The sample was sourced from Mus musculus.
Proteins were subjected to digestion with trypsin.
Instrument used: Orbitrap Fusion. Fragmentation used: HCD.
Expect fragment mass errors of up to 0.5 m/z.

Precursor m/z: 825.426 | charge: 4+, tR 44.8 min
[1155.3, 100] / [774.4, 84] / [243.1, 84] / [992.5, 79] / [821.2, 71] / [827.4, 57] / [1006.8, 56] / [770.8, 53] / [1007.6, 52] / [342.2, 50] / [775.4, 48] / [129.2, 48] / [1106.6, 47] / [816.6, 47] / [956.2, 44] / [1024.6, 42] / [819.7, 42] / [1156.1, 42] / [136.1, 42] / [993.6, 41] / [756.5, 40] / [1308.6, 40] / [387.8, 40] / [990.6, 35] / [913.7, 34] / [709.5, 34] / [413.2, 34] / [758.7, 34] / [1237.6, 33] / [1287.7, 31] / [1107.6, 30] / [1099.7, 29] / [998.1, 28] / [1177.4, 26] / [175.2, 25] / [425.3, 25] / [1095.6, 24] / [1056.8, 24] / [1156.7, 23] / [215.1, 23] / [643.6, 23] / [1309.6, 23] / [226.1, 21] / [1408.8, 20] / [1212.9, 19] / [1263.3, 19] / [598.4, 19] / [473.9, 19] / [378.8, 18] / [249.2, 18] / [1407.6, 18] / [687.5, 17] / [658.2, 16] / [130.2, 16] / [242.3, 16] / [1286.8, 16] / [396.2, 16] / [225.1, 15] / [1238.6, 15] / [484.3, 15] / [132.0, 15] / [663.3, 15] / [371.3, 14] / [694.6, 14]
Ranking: {"KIEIIEYTPTVTSLGHTEPGGEATPSKEGEK": 0.90}
PTMs: none | Chemical formula: C144H232N36O52 | Calculated mass: 3297.6616 Da | Backbone bonds with an ion: 13 of 30 | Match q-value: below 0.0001 | Source protein: Protein phosphatase Slingshot homolog 2 (Ssh2, Q5SW75) | Neutral mass: 3297.675 Da
Labelled peaks: y1-H2O = 129.2, imm(Y) = 136.1, b2-NH3 = 225.1, b2 = 242.3, b3 = 371.3, y7 2+ = 387.8, y9 2+ = 473.9, b4 = 484.3, y15 2+ = 758.7, y23 3+ = 770.8, y7 = 774.4, y7 isotope = 775.4, parent-H2O 4+ = 821.2, y16 2+ = 827.4, y19 2+ = 956.2, b8 = 990.6, b18-H2O 2+ or y20-NH3 2+ = 998.1, y20 2+ or b18 2+ = 1006.8, y22 2+ = 1106.6, y23 2+ = 1155.3, b22 2+ = 1177.4, b23 2+ = 1212.9, b24 2+ = 1263.3, y13 = 1286.8, b11 = 1287.7